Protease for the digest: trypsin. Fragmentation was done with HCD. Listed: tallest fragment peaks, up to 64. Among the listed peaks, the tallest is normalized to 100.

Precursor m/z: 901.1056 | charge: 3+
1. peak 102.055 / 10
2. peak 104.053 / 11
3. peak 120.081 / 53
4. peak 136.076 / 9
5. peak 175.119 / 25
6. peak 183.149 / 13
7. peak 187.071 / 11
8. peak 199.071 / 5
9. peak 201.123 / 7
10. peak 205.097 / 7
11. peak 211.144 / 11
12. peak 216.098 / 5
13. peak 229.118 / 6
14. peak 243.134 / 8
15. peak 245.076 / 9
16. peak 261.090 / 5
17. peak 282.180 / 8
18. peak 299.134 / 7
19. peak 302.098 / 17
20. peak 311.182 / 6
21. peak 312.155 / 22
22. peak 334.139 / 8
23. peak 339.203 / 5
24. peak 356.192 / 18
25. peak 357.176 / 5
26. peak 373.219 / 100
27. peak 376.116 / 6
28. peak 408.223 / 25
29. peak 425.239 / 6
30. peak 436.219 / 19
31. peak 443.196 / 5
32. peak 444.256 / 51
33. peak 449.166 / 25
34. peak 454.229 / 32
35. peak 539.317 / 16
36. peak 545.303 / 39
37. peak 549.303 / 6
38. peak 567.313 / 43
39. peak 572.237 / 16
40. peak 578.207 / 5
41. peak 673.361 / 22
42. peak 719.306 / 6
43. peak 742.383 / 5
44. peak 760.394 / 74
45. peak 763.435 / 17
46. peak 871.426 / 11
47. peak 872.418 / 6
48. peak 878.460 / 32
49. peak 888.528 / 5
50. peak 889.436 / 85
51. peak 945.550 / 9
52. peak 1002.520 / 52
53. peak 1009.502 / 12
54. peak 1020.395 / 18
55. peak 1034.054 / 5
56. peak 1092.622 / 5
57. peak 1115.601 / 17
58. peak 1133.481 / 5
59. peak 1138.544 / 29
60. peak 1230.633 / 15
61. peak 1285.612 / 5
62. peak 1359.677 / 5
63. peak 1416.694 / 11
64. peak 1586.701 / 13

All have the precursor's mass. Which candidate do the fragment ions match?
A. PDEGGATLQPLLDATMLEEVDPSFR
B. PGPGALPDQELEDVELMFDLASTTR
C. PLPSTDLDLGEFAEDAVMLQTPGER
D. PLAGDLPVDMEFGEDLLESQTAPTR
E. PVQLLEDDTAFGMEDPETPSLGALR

D

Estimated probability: 99%
Matched peaks: [(102.055, "immonium E"), (104.053, "immonium M"), (120.081, "immonium F"), (175.119, "y1+"), (183.149, "a2+"), (187.071, "int GE"), (201.123, "int DL-CO"), (205.097, "int FG"), (211.144, "b2+"), (216.098, "int SQ"), (229.118, "int DL"), (243.134, "int LE"), (245.076, "int ED"), (261.090, "int ME"), (282.180, "b3+"), (302.098, "int GED"), (312.155, "int PVD"), (334.139, "int EFG"), (339.203, "b4+"), (356.192, "y3-NH3+"), (357.176, "int LAGD"), (373.219, "y3+"), (376.116, "int DME"), (425.239, "int DLPV"), (436.219, "b5-H2O+"), (443.196, "int PVDM"), (444.256, "y4+"), (449.166, "int FGED"), (454.229, "b5+"), (539.317, "a6+"), (545.303, "y5+"), (549.303, "b6-H2O+"), (567.313, "b6+"), (572.237, "int PVDME"), (673.361, "y6+"), (719.306, "int PVDMEF"), (742.383, "y7-H2O+"), (760.394, "y7+"), (763.435, "b8+"), (871.426, "y8-H2O+"), (872.418, "y8-NH3+"), (878.460, "b9+"), (889.436, "y8+"), (1002.520, "y9+"), (1009.502, "b10+"), (1115.601, "y10+"), (1138.544, "b11+"), (1230.633, "y11+"), (1285.612, "b12+"), (1359.677, "y12+"), (1416.694, "y13+"), (1586.701, "b15+")]